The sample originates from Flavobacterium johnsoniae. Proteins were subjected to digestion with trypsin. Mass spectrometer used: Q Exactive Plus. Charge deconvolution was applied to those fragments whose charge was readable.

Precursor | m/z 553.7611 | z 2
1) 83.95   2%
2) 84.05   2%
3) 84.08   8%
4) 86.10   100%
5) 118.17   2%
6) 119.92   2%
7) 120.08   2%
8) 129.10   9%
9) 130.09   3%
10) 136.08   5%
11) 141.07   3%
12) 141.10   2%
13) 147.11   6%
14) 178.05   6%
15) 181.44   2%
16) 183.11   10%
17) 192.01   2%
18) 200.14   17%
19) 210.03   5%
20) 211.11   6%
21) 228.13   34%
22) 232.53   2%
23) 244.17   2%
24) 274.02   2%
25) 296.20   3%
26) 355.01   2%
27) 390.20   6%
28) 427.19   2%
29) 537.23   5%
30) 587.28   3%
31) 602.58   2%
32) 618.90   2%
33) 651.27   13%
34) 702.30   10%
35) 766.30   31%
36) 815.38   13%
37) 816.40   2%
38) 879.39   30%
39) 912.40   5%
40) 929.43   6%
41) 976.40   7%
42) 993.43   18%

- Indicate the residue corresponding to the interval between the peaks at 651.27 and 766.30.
  The step is 115.03; aspartate (D) has residue mass 115.03 and matches it.

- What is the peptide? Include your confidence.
  - INIDNM[+15.9949]NEK: 99%

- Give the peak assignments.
  imm L/I at 86.10 | b2+ at 228.13 | y6+ at 766.30 | y7+ at 879.39 | y8+ at 993.43 | a2+ at 200.14 | y5+ at 651.27 | y7-CH4SO+ at 815.38 | y6-CH4SO+ at 702.30 | y1-H2O+ at 129.10 | imm K-NH3 at 84.08 | y8-NH3+ at 976.40 | y8-CH4SO+ at 929.43 | b2-NH3+ at 211.11 | y3+ at 390.20 | y1+ at 147.11 | y4+ at 537.23 | y1-NH3+ at 130.09 | imm E-H2O at 84.05

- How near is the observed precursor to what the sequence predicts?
  By calculation the m/z is 553.7610, which means an error of +0.2 ppm.